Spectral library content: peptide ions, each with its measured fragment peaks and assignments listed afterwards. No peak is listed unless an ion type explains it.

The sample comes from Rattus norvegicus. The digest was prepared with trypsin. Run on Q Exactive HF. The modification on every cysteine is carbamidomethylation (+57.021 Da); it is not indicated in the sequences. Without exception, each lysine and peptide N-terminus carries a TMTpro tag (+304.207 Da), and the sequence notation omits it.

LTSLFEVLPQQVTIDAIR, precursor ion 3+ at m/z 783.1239
120.081	354	F immonium
175.119	62	y1
183.113	11	int. SL-H2O
183.149	13	int. LP-CO
198.124	24	int. PQ-CO
201.123	23	int. SL
211.144	10	int. LP
226.119	107	int. PQ
229.118	14	int. EV
277.118	105	int. FE
305.214	24	tag ion
354.177	72	int. PQQ
359.240	92	y3
390.303	13	a1
418.299	62	b1
453.246	26	int. PQQV
474.267	39	y4
519.346	34	b2
587.349	19	y5
588.368	58	b3-H2O
606.378	120	b3
688.399	125	y6
691.468	29	a4
701.452	84	b4-H2O
719.462	491	b4
787.467	115	y7
838.536	16	a5
866.531	253	b5
897.512	12	y8-H2O
898.501	28	y8-NH3
915.526	133	y8
967.581	35	a6
995.573	514	b6
1025.573	40	y9-H2O
1026.557	37	y9-NH3
1043.586	63	y9
1066.647	16	a7
1094.643	178	b7
1122.626	13	y10-H2O
1123.612	74	y10-NH3
1140.637	999	y10
1207.727	44	b8
1253.723	75	y11
1352.791	22	y12
ID confidence: 99%

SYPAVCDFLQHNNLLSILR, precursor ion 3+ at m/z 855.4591
110.071	301	H immonium
120.081	300	F immonium
136.076	122	Y immonium
169.097	56	int. PA
175.119	190	y1
252.109	35	int. HN
271.175	45	y2-NH3
276.065	165	int. CD
288.203	70	y2
305.215	57	tag ion
375.133	68	int. VCD
392.247	127	b1
401.287	38	y3
423.134	68	int. CDF
488.320	163	y4
527.315	52	a2
537.300	46	b2-H2O
543.223	105	int. PAVCD
555.310	441	b2
601.404	153	y5
652.362	94	b3
695.405	60	a4
714.488	122	y6
723.400	759	b4
794.474	93	a5
811.505	38	y7-NH3
822.469	665	b5
828.530	257	y7
925.547	72	y8-NH3
942.573	694	y8
1062.608	103	y9-NH3
1079.632	999	y9
1097.526	505	b7
1189.676	148	y10-H2O
1190.666	170	y10-NH3
1207.691	526	y10
1216.598	46	a8
1244.595	231	b8
1303.752	36	y11-NH3
1320.775	243	y11
1357.680	128	b9
1467.844	196	y12
1485.737	120	b10
1582.871	135	y13
1622.798	36	b11
1725.876	77	y14-NH3
1736.839	64	b12
1742.901	220	y14
1841.970	85	y15
1850.881	119	b13
1935.967	35	a14
1963.977	127	b14
1993.037	81	y17-NH3
2010.060	292	y17
2077.052	38	b15
2146.070	87	b16-H2O
2173.124	60	y18
2564.361	424	parent
ID confidence: 99%